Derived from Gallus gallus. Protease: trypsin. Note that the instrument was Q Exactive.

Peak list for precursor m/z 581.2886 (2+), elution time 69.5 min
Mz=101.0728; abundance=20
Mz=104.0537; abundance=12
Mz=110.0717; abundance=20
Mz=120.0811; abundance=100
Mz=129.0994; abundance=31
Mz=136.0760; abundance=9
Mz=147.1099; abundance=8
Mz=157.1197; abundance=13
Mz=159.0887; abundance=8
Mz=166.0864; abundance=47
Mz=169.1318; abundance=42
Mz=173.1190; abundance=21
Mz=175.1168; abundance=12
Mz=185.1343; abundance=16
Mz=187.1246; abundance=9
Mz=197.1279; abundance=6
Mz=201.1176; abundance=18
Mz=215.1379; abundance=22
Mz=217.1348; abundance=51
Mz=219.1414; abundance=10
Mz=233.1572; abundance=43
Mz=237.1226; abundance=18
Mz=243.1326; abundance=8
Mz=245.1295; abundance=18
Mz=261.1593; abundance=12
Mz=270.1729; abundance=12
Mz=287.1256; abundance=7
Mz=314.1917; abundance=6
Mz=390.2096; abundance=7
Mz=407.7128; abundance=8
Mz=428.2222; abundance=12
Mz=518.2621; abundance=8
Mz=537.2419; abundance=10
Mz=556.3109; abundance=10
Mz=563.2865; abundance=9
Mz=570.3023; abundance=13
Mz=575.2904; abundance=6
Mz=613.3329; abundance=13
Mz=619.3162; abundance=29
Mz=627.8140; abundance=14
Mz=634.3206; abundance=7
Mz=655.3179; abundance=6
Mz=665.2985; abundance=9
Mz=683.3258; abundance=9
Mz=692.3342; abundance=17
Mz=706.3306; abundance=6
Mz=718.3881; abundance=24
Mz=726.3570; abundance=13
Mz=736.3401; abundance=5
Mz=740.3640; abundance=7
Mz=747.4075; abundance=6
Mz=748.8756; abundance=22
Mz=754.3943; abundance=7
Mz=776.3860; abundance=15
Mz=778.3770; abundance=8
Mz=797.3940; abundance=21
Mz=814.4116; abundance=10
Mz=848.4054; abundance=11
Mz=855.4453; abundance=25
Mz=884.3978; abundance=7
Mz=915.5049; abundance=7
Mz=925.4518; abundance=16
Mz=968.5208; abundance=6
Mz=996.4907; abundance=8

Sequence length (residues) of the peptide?
10 amino acid residues.

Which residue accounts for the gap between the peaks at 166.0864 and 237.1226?
The distance between the peaks is 71.0362, which fits the residue mass of alanine (A), 71.0371.

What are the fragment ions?
m/z 110.0717: immonium H
m/z 120.0811: immonium F
m/z 166.0864: y1
m/z 237.1226: y2
m/z 261.1593: b2
m/z 518.2621: b4
m/z 655.3179: b5
m/z 726.3570: b6
m/z 797.3940: b7
m/z 884.3978: y8-NH3
m/z 925.4518: b8
m/z 996.4907: b9

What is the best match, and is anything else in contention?
FLQEHAAQAF [confident, 99%]

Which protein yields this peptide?
peptidylprolyl isomerase (FKBP25, Q90ZK7), residues 29 to 38 (other genes whose proteins hold it: 1).

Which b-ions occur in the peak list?
b2, b4, b5, b6, b7, b8 and b9.

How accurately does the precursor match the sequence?
theoretical_mz=581.2880; error=+1.0 ppm.

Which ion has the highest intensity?
The peak at m/z 120.0811 is immonium F: the immonium ion of phenylalanine.